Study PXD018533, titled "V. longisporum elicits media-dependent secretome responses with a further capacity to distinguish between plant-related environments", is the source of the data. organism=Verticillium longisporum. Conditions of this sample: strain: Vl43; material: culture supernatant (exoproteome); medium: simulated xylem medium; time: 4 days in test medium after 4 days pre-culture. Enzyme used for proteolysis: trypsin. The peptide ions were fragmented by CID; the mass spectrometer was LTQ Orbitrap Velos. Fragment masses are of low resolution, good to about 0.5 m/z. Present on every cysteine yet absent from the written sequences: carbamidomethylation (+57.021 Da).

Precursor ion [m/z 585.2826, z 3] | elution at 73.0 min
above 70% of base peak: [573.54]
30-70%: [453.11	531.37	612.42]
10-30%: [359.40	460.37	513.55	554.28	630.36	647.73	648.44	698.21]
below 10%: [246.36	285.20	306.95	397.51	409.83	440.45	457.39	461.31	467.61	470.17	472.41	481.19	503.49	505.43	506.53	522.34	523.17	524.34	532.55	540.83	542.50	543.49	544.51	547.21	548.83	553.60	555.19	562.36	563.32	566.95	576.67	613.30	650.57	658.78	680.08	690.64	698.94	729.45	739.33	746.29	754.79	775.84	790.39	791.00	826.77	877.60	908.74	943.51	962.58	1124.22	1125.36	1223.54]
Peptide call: LNGGDWCGTYVATIAR - 0.99
PTMs: only the fixed ones; Calculated mass: 1752.8254 Da; Bonds covered: 7 of 15; Source protein: Uncharacterized protein (BN1708_006741, A0A0G4KN56); Order not fixed by the main ion series: L1-G3, G4-D5, W6-Y10, A15-R16
Assigned peaks: y2 (246.36), y3 (359.40), y4 (460.37), y5 (531.37), y6 (630.36), b3 (285.20), b5 (457.39), b10 (1124.22), b11 (1223.54), b11++ (612.42), b12++ (647.73), y5-H2O (513.55), b13++ or y12-H2O++ (698.21), y4 M+1 (461.31), y5 M+1 (532.55)